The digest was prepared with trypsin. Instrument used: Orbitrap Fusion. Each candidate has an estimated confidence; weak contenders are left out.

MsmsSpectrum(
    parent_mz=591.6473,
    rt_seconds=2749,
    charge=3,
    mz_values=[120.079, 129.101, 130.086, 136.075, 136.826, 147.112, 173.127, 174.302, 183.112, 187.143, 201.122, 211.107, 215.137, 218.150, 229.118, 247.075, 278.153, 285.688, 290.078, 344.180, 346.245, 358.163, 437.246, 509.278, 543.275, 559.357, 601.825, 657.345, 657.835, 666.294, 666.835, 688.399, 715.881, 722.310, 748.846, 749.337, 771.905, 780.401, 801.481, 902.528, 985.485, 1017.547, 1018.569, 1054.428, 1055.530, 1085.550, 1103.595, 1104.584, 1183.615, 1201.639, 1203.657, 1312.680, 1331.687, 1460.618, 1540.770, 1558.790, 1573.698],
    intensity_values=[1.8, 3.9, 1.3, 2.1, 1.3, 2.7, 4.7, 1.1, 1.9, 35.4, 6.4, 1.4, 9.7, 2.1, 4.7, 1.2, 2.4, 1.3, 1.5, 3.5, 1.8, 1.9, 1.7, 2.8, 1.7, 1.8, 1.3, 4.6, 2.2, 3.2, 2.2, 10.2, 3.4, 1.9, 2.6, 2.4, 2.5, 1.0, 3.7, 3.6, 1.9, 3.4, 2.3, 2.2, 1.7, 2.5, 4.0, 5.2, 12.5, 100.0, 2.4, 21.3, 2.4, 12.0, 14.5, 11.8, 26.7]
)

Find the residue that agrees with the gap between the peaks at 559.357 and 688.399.
With a residue mass of 129.043, glutamate (E) matches the gap of 129.042.

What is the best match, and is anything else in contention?
TLEVEPSDTIENVKAK
Est. probability: 0.99

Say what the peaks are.
129.101  y1-H2O
130.086  y1-NH3
147.112  y1
187.143  a2
201.122  y2-NH3
211.107  int EV-H2O
215.137  b2
218.150  y2
229.118  int EV
344.180  b3
346.245  y3
509.278  y9 2+
559.357  y5
688.399  y6
801.481  y7
902.528  y8
1017.547  y9
1085.550  b10
1104.584  y10
1183.615  y11-H2O
1201.639  y11
1312.680  y12-H2O
1540.770  y14-H2O
1558.790  y14